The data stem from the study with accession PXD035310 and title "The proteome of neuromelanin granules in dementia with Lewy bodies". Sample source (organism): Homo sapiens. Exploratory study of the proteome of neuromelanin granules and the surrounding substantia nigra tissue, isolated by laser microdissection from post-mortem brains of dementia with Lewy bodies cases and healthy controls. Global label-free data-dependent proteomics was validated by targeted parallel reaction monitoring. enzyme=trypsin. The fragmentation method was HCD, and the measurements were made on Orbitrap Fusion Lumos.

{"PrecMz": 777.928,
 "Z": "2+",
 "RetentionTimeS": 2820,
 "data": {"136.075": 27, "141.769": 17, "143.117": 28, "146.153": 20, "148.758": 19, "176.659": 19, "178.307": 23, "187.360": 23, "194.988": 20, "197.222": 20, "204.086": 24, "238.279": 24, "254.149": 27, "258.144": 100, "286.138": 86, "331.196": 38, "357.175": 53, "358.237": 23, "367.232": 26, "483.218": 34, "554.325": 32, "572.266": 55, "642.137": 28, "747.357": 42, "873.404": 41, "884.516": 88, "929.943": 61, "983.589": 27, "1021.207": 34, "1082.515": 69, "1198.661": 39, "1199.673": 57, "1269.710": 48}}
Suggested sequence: [+57.0215]-DLASGAVPTNLKPSK [30%]; else D[+57.0215]LASGAVPTNLKPSK [5%]
The fragments leave the site open.
Observed mass: 1553.841 Da
Matched peaks under the best match: y(3) (331.196) | y(8) (884.516) | y(9) (983.589) | y(13) (1269.710) | b(2) (286.138) | b(3) (357.175) | b(6) (572.266) | b(5)-H2O (483.218) | a(2) (258.144) | PTNLK internal (554.325)